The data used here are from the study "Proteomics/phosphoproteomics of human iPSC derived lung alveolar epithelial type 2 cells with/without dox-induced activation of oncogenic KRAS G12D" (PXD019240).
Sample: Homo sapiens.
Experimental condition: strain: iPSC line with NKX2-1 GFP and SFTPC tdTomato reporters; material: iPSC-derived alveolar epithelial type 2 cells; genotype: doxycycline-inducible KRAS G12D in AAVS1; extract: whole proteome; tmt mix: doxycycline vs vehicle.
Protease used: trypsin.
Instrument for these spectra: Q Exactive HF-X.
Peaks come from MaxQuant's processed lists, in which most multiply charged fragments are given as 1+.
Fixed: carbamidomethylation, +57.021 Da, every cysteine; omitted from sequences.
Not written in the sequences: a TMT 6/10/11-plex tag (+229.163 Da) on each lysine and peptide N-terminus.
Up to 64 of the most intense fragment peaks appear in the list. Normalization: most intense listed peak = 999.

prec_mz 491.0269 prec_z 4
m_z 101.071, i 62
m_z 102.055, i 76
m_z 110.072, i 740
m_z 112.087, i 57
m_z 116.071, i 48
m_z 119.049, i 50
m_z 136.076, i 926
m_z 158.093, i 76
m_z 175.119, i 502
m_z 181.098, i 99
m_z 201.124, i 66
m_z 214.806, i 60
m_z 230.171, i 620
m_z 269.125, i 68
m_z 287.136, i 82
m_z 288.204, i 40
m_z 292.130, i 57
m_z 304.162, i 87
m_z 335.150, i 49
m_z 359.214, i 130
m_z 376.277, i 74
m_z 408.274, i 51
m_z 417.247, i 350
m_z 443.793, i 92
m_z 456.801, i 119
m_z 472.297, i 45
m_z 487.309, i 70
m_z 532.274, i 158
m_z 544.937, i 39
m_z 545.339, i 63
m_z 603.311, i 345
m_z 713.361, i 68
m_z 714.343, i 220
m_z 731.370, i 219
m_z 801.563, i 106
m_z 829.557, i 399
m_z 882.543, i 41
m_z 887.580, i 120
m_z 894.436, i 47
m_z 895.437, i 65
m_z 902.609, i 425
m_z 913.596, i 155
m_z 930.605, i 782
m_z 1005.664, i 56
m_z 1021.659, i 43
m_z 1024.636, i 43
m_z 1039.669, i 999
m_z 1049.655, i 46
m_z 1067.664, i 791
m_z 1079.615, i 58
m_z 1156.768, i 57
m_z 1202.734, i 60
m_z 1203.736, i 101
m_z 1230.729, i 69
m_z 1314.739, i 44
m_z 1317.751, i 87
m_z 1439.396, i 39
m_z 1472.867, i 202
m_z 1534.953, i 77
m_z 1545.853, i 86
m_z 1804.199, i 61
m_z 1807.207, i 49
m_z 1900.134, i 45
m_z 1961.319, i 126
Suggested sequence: ELKTHYQADIER
Chance of being right: 0.99
Theoretical neutral mass: 1960.0784 Da
Precursor error: +0.1 ppm
Explained intensity: 78%
Bond coverage: 11 of 11
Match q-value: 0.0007
From protein: Fatty acid CoA ligase Acsl3 (ACSL3, O95573)
Taxon: Homo sapiens
Fragment matches:
175.119 y1 +R
304.162 y2 +E
417.247 y3 +I
532.274 y4 +D
603.311 y5 +A
731.370 y6 +Q
894.436 y7 +Y
359.214 b1 +E
472.297 b2 +L
829.557 b3 +K
930.605 b4 +T
1067.664 b5 +H
1230.729 b6 +Y
158.093 y1-NH3
287.136 y2-NH3
713.361 y6-H2O
714.343 y6-NH3
456.801 b4-H2O^2+
1049.655 b5-H2O
801.563 a3
902.609 a4
1039.669 a5
1202.734 a6
292.130 int YQ
101.071 imm. Q
102.055 imm. E
110.072 imm. H
112.087 imm. R-NH3
136.076 imm. Y
230.171 cleaved tag